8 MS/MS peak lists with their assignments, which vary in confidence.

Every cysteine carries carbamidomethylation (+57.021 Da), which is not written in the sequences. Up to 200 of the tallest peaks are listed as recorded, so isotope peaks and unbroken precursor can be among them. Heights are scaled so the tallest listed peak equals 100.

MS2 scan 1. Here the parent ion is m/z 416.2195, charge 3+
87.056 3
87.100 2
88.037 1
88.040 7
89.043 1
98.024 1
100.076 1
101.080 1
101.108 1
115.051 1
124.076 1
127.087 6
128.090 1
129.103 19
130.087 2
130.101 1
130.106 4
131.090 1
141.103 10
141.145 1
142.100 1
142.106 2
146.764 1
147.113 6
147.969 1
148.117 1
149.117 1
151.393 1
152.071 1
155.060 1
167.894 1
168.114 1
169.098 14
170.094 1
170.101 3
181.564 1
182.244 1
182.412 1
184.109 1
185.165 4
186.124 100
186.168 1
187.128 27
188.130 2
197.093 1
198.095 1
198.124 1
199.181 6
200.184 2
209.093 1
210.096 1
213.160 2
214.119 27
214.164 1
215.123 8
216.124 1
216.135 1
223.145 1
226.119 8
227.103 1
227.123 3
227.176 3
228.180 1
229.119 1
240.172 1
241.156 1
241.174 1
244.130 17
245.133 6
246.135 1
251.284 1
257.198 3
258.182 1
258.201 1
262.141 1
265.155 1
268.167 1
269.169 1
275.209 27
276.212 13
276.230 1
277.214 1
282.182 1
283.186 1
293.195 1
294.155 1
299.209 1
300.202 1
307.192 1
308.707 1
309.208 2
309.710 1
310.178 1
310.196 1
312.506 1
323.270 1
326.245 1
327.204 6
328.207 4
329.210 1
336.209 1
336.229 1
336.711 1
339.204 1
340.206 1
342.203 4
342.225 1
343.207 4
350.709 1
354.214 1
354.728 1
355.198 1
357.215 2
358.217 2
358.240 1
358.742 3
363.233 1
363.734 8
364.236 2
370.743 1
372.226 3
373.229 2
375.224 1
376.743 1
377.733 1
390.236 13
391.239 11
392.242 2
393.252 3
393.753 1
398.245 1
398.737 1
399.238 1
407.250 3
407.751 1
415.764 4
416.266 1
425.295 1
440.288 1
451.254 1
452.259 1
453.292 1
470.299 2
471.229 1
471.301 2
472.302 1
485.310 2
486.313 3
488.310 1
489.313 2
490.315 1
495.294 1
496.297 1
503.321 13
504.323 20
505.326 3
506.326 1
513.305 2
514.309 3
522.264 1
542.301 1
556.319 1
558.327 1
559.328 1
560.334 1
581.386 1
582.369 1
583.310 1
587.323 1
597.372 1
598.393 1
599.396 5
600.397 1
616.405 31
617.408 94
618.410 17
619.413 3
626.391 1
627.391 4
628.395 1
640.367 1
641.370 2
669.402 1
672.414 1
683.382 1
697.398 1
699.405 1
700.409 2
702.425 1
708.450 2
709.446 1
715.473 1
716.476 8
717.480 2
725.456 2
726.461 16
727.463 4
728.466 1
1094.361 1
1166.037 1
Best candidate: [Acetyl]-SN[Deamidated]EASVLIN[Deamidated]KK (confidence 0.90)
PTMs: acetylation on the N-terminus, deamidation on N2 and deamidation on N9
Formula: C53H91N13O21
Calculated monoisotopic mass: 1245.6452 Da
Mass error: -6.9 ppm
Bond coverage: 6 of 10
Order taken from the database: S1-S5
Fragment matches:
K immonium	101.108
y1-H2O	129.103
y1-NH3	130.087
y1-H2O 13C	130.106
y1-NH3 13C	131.090
y1	147.113
y1 13C	148.117
y1 13C2	149.117
y2-H2O	257.198
y2-NH3	258.182
y2-H2O 13C	258.201
y2	275.209
y5^2	308.707
y6^2	358.240
y3-H2O	372.226
y3	390.236
y4-H2O	485.310
y4	503.321
y5	616.405
y6	715.473

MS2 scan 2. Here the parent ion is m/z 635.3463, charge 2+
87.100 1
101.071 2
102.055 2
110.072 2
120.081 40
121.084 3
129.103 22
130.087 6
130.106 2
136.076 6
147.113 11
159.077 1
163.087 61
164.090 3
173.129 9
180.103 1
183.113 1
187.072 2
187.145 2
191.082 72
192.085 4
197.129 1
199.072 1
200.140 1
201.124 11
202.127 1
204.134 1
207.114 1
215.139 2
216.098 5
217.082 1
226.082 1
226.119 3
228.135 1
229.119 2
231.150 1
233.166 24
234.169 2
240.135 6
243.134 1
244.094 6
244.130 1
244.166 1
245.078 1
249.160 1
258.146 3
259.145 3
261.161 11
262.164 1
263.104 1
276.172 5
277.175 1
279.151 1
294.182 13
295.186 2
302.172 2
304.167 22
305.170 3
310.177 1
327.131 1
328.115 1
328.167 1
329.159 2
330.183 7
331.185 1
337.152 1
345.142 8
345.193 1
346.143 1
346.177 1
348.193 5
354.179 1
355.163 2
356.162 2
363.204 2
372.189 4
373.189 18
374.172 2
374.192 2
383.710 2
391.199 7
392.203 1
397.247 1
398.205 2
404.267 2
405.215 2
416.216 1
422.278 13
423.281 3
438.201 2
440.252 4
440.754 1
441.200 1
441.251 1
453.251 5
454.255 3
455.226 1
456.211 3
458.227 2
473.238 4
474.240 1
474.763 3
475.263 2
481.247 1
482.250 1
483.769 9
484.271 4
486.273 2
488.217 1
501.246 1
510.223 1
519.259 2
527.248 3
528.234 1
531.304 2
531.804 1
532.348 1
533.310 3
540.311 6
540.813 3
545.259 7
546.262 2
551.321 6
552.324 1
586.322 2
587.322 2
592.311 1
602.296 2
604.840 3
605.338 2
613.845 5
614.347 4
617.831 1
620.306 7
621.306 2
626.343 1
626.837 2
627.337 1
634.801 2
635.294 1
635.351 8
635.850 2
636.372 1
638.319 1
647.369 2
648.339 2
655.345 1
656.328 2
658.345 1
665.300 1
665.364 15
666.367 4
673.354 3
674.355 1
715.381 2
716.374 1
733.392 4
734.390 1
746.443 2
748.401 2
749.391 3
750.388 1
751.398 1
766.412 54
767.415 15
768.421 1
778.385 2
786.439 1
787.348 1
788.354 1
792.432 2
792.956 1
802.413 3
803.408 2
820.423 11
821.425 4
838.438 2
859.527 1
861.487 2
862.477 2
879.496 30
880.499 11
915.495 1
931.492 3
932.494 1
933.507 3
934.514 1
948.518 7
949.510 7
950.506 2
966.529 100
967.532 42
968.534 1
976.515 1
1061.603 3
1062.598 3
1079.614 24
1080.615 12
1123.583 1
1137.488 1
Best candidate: [Acetyl]-FLSLTNEKFK as its M+1 isotope (confidence 0.90)
PTMs: acetylation on the N-terminus
Formula: C60H93N13O17
Calculated monoisotopic mass: 1267.6812 Da
Bond coverage: 9 of 9
Order taken from the database: none
Fragment matches:
E immonium	102.055
F immonium	120.081
F immonium 13C	121.084
y1-H2O	129.103
y1-NH3	130.087
y1-H2O 13C	130.106
y1	147.113
int. LS-CO	173.129
int. LS-H2O	183.113
int. LT-CO	187.145
int. LT-H2O	197.129
int. LS	201.124
int. LS 13C	202.127
int. LT	215.139
int. TN	216.098
int. NE-H2O	226.082
int. EK-H2O	240.135
int. NE	244.094
int. EK	258.146
y2-H2O	276.172
y2-H2O 13C	277.175
y2	294.182
y2 13C	295.186
int. SLT	302.172
int. TNE-H2O	327.131
int. TNE	345.142
int. TNE 13C	346.143
b3-H2O	372.189
y6^2	383.710
y3-H2O	404.267
int. EKF	405.215
int. SLTN	416.216
y3	422.278
y3 13C	423.281
y7^2	440.252
y7^2 13C	440.754
y7^2 13C2	441.251
int. LTNE	458.227
int. TNEK	473.238
int. TNEK 13C	474.240
y8-H2O^2	474.763
y8-H2O^2 13C	475.263
y8^2	483.769
y8^2 13C	484.271
int. NEKF	519.259
y9-H2O^2	531.304
y9-H2O^2 13C	531.804
y4-H2O	533.310
y9^2	540.311
y9^2 13C	540.813
y4	551.321
y4 13C	552.324
b5-H2O	586.322
b5-H2O 13C	587.322
parent-NH3^2	626.343
parent-NH3^2 13C	626.837
parent-NH3^2 13C2	627.337
y5-NH3	648.339
y5	665.364
y5 13C	666.367
y6-H2O	748.401
y6-NH3	749.391
y6-NH3 13C	750.388
y6-NH3 13C2	751.398
y6	766.412
y6 13C	767.415
y6 13C2	768.421
y7-H2O	861.487
y7-NH3	862.477
y7	879.496
y7 13C	880.499
y8-H2O	948.518
y8-NH3	949.510
y8-NH3 13C	950.506
y8	966.529
y8 13C	967.532
y8 13C2	968.534
y9-H2O	1061.603
y9-H2O 13C	1062.598
y9	1079.614
y9 13C	1080.615

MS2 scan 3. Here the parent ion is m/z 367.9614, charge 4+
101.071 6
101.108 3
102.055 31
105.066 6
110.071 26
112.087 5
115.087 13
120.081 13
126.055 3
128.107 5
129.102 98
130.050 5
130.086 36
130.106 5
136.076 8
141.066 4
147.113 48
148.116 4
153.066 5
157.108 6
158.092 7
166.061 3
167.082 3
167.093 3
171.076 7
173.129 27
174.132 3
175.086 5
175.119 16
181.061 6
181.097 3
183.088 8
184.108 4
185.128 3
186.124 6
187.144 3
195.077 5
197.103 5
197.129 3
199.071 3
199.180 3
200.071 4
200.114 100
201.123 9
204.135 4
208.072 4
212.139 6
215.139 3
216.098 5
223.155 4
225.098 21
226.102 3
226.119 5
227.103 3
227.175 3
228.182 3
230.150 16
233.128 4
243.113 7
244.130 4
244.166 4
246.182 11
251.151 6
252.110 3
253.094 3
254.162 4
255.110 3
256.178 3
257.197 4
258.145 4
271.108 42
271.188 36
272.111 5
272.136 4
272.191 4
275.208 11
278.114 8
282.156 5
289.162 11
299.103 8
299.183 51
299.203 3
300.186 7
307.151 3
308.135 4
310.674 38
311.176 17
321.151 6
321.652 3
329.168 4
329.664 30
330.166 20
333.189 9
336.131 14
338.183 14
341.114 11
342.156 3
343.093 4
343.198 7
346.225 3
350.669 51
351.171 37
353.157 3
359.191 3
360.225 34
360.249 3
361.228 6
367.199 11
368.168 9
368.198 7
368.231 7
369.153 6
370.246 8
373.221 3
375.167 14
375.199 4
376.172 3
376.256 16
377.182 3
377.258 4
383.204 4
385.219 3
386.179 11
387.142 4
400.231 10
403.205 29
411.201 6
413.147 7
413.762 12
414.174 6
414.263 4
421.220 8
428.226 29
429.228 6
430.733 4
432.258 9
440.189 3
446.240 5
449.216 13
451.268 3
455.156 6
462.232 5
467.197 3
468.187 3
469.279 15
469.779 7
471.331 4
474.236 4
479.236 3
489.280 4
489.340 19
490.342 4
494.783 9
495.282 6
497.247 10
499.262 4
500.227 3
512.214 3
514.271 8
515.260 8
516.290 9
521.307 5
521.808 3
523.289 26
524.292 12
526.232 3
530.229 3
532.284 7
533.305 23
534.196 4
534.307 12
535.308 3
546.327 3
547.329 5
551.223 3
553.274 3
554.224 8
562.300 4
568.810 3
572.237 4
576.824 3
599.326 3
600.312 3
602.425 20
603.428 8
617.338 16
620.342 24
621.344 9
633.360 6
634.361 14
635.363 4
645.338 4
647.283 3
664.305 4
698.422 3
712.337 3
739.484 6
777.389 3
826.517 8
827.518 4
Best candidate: [Acetyl]-RVESQSHLLTKK as its M+1 isotope (confidence 0.90)
PTMs: acetylation on the N-terminus
Formula: C63H110N20O20
Calculated monoisotopic mass: 1466.8205 Da
Bond coverage: 8 of 11
Order taken from the database: R1-E3, S4-Q5
Fragment matches:
Q immonium	101.071
K immonium	101.108
E immonium	102.055
H immonium	110.071
R-NH3 immonium	112.087
y1-H2O	129.102
y1-NH3	130.086
y1-H2O 13C	130.106
y1	147.113
y1 13C	148.116
y2-H2O	257.197
y2	275.208
y6^2	370.246
y3	376.256
y3 13C	377.258
y7^2	413.762
y7^2 13C	414.263
y8-NH3^2	469.279
y8-NH3^2 13C	469.779
y4-H2O	471.331
y4	489.340
y4 13C	490.342
y9^2	521.307
y9^2 13C	521.808
y10-H2O^2	576.824
y5	602.425
y5 13C	603.428
y6	739.484
y7	826.517
y7 13C	827.518

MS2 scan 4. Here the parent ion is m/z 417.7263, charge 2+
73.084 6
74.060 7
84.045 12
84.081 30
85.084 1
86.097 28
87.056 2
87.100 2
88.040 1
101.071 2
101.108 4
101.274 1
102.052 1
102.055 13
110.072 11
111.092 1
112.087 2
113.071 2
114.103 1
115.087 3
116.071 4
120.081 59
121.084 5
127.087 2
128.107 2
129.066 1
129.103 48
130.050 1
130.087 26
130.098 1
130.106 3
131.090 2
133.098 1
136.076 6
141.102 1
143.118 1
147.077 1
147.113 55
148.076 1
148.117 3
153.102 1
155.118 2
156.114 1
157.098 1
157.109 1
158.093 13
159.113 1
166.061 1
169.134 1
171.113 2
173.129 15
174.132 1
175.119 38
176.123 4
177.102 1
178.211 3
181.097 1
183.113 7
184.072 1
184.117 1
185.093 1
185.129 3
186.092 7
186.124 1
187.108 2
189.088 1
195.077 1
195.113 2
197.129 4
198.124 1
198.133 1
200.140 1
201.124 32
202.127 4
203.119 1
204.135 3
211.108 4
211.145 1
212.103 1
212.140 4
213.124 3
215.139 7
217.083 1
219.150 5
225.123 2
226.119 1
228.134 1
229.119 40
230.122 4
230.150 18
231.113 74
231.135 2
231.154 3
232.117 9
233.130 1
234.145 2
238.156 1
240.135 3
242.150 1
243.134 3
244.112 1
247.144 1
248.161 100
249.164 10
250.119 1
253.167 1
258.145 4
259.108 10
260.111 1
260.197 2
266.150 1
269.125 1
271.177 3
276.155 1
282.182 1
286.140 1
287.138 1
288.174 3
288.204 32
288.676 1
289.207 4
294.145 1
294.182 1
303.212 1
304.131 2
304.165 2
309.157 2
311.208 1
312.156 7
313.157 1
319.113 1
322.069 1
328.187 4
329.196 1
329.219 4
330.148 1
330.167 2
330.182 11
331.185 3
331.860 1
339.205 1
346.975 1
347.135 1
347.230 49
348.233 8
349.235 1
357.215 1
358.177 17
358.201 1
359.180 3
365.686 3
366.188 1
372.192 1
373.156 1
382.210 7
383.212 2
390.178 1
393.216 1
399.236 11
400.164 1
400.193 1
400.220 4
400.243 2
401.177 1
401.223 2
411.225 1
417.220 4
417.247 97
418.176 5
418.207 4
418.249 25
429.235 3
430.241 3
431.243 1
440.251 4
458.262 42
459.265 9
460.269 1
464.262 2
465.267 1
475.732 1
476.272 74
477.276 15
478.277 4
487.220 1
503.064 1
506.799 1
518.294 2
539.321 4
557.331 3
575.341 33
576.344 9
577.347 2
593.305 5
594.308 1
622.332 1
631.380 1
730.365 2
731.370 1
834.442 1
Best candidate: [Glu->pyro-Glu]-EFVEVTK as its M+1 isotope (confidence 0.99)
PTMs: cyclisation to pyroglutamate on the N-terminus
Formula: C39H60N8O12
Calculated monoisotopic mass: 832.4331 Da
Bond coverage: 5 of 6
Order taken from the database: E1-F2
Fragment matches:
T immonium	74.060
a1	84.045
K-NH3 immonium	84.081
K-NH3 immonium 13C	85.084
K immonium	101.108
E immonium	102.055
F immonium	120.081
F immonium 13C	121.084
y1-H2O	129.103
y1-NH3	130.087
y1-NH3 13C	131.090
y1	147.113
y1 13C	148.117
int. VT-CO	173.129
int. VT-CO 13C	174.132
int. VT-H2O	183.113
int. VT-H2O 13C	184.117
int. VT	201.124
int. VT 13C	202.127
int. VE-H2O	211.108
int. FV-CO	219.150
int. VE	229.119
int. VE 13C	230.122
y2-H2O	230.150
a2	231.113
y2-NH3	231.135
y2-H2O 13C	231.154
a2 13C	232.117
int. FV	247.144
y2	248.161
y2 13C	249.164
b2	259.108
b2 13C	260.111
y5^2	288.174
y5^2 13C	288.676
int. EVT-H2O	312.156
int. EVT-H2O 13C	313.157
int. VEV	328.187
int. VEV 13C	329.196
y3-H2O	329.219
int. EVT	330.167
a3	330.182
a3 13C	331.185
y3	347.230
y3 13C	348.233
y3 13C2	349.235
b3	358.177
b3 13C	359.180
parent^2	417.220
int. VEVT	429.235
y4-H2O	458.262
y4-H2O 13C	459.265
y4-H2O 13C2	460.269
y4	476.272
y4 13C	477.276
y4 13C2	478.277
b4	487.220
y5-H2O	557.331
y5	575.341
y5 13C	576.344
y5 13C2	577.347

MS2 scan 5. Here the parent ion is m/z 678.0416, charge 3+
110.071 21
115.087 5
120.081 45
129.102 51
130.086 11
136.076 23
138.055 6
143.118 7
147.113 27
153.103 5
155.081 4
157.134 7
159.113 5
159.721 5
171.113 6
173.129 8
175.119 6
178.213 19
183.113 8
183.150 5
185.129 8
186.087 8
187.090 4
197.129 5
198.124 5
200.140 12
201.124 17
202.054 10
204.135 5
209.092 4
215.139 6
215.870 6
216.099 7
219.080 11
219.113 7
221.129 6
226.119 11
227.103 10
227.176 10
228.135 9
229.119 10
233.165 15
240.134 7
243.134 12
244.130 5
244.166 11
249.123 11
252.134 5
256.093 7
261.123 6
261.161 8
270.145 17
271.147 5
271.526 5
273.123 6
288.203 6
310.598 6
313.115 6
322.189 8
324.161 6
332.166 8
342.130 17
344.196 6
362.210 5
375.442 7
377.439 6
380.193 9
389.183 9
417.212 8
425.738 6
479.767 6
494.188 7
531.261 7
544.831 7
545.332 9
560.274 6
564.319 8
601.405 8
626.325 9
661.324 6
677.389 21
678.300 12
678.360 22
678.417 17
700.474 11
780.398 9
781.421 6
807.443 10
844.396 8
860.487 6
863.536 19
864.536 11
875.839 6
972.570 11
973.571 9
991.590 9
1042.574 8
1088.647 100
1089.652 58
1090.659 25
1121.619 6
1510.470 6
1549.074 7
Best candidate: AM[Oxidation]IAQANQVPQYVLSLLR as its M+1 isotope (confidence 0.99)
PTMs: oxidation on M2
Formula: C90H151N25O26S
Calculated monoisotopic mass: 2030.0983 Da
Bond coverage: 11 of 17
Order taken from the database: A1-M2, A4-Q5, A6-Q8, L14-L16
Fragment matches:
Y immonium	136.076
b2-CH4SO	155.081
y1	175.119
b2	219.080
y2	288.203
b3	332.166
int. PQY	389.183
b5	531.261
y9^2	544.831
y9^2 13C	545.332
y5	601.405
y6	700.474
b8-CH4SO	780.398
b8	844.396
y7	863.536
y7 13C	864.536
y8	991.590
y9	1088.647
y9 13C	1089.652
y9 13C2	1090.659

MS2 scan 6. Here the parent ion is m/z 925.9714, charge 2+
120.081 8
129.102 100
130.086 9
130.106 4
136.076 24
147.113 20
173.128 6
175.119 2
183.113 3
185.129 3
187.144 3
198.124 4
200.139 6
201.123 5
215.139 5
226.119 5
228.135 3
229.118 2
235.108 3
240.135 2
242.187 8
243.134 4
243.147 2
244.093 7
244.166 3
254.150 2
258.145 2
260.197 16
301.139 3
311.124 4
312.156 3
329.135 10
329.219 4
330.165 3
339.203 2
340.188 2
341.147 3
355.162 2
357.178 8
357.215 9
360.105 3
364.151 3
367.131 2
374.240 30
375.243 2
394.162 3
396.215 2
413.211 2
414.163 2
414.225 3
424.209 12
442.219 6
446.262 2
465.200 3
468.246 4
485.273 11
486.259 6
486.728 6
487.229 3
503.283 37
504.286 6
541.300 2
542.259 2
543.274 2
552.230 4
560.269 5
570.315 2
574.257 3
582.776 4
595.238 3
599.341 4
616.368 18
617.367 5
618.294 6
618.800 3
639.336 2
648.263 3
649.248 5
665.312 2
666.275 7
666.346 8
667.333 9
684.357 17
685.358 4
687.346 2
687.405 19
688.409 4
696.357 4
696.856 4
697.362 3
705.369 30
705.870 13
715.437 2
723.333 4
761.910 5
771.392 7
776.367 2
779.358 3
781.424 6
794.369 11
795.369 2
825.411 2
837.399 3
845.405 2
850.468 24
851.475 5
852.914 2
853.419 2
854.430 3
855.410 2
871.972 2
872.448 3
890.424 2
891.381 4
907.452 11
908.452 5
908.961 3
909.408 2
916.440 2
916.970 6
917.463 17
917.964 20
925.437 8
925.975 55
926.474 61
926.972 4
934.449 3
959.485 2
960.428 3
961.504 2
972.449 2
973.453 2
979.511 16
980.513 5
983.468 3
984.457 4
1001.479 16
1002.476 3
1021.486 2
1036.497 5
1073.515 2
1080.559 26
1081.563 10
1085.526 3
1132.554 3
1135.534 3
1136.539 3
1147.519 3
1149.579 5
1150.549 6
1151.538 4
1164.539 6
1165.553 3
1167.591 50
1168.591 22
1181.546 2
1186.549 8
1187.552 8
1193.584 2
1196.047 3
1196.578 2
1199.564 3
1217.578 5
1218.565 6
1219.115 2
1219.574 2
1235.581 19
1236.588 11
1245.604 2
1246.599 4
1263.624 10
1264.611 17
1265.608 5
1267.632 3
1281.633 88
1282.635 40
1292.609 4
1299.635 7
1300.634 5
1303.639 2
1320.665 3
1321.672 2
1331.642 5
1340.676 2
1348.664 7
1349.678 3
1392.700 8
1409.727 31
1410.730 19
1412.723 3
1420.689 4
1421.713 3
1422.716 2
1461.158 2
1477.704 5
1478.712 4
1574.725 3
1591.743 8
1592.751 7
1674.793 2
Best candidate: no peptide assigned

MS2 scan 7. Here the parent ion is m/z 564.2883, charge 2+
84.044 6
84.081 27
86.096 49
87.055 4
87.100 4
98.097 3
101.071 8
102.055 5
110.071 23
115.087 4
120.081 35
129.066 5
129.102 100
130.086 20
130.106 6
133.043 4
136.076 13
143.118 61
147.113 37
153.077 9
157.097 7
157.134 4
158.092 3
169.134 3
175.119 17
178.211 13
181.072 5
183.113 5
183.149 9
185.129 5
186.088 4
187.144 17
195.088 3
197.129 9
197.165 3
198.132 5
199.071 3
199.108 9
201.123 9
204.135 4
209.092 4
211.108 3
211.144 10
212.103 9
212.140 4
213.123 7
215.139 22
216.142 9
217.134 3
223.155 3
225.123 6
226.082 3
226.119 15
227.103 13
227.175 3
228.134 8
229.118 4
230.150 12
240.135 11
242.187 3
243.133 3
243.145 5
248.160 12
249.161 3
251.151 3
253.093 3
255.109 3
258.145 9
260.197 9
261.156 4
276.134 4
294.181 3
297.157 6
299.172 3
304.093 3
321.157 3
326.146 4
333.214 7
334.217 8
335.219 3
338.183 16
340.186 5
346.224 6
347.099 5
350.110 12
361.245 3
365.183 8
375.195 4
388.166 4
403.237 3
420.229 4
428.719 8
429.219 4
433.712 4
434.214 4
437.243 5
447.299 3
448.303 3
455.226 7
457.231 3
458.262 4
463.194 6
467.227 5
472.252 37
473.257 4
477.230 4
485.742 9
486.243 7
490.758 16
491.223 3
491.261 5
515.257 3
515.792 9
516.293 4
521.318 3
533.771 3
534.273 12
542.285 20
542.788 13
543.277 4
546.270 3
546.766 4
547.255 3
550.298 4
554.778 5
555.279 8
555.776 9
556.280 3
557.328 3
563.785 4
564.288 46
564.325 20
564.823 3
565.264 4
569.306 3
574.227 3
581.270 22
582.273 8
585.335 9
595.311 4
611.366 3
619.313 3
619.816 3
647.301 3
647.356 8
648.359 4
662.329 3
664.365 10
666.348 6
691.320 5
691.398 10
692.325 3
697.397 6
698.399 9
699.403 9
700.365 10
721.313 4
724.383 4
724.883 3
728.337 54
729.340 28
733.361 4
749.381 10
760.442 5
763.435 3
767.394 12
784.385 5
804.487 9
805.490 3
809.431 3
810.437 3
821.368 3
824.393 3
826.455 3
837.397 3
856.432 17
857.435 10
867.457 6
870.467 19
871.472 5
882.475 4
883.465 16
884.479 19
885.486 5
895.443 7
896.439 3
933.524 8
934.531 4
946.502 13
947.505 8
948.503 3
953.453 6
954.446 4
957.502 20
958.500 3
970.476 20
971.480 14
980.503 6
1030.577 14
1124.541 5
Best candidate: [Acetyl]-INKFNEYR as its M+2 isotope (confidence 0.90)
PTMs: acetylation on the N-terminus
Formula: C51H76N14O15
Calculated monoisotopic mass: 1124.5615 Da
Bond coverage: 7 of 7
Order taken from the database: none
Fragment matches:
E-H2O immonium	84.044
K-NH3 immonium	84.081
L/I immonium	86.096
N immonium	87.055
L/I immonium 13C	87.100
E immonium	102.055
F immonium	120.081
Y immonium	136.076
y1-NH3	158.092
y1	175.119
y2-NH3	321.157
y2	338.183
y6^2	428.719
y6^2 13C	429.219
y3	467.227
y7-NH3^2	477.230
y7^2	485.742
y7^2 13C	486.243
parent-NH3^2	554.778
parent-NH3^2 13C	555.279
parent-NH3^2 13C2	555.776
parent-NH3^2 13C3	556.280
y4	581.270
y4 13C	582.273
y5	728.337
y5 13C	729.340
y6	856.432
y6 13C	857.435
y7-NH3	953.453
y7-NH3 13C	954.446
y7	970.476
y7 13C	971.480

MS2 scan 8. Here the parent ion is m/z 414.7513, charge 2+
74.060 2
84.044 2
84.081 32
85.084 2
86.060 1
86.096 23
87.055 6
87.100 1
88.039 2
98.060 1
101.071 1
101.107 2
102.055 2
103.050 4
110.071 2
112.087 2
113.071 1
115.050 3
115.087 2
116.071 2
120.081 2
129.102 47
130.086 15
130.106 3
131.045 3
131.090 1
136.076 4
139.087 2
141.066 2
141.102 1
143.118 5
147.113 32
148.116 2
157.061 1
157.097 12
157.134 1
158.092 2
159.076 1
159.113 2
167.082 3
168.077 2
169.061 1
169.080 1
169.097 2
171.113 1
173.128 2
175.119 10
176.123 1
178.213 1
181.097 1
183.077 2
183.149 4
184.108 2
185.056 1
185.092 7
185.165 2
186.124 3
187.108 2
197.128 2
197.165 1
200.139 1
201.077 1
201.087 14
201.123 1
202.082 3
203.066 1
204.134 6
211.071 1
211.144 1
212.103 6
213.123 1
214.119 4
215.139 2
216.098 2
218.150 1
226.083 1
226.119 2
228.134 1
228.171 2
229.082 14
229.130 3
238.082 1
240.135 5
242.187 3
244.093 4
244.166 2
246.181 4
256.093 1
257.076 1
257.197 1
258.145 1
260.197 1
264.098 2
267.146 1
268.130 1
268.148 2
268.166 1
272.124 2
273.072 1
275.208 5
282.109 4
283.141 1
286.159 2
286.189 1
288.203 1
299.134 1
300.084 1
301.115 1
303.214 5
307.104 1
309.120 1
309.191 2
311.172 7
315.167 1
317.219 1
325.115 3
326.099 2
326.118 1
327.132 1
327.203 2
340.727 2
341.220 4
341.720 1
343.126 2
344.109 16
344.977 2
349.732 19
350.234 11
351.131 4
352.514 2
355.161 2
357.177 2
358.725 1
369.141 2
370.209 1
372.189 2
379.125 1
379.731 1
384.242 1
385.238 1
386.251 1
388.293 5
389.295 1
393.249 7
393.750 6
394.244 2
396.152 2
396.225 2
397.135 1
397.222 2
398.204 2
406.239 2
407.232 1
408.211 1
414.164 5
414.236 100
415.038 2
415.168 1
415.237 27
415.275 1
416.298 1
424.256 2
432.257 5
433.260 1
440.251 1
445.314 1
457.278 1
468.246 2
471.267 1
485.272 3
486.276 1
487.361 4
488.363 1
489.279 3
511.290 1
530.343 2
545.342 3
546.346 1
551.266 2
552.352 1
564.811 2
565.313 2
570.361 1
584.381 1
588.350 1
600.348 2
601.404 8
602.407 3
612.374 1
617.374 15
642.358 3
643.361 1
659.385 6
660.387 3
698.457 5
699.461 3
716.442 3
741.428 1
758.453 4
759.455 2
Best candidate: [Acetyl]-SPNVLKK as its M+1 isotope (confidence 0.90)
PTMs: acetylation on the N-terminus
Formula: C37H66N10O11
Calculated monoisotopic mass: 826.4913 Da
Bond coverage: 6 of 6
Order taken from the database: none
Fragment matches:
K-NH3 immonium	84.081
K-NH3 immonium 13C	85.084
L/I immonium	86.096
N immonium	87.055
L/I immonium 13C	87.100
K immonium	101.107
a1	102.055
y1-H2O	129.102
y1-NH3	130.086
y1-H2O 13C	130.106
y1-NH3 13C	131.090
y1	147.113
y1 13C	148.116
y2-H2O	257.197
y2	275.208
int. PNV	311.172
int. NVL	327.203
y6-NH3^2	341.220
y6-NH3^2 13C	341.720
y6^2	349.732
y6^2 13C	350.234
y3	388.293
y3 13C	389.295
int. PNVL	424.256
y4	487.361
y4 13C	488.363
int. PNVLK	552.352
y5-NH3	584.381
y5	601.404
y5 13C	602.407
y6	698.457
y6 13C	699.461

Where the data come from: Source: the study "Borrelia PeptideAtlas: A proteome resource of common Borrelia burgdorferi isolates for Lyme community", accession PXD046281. The sample is from Borreliella burgdorferi. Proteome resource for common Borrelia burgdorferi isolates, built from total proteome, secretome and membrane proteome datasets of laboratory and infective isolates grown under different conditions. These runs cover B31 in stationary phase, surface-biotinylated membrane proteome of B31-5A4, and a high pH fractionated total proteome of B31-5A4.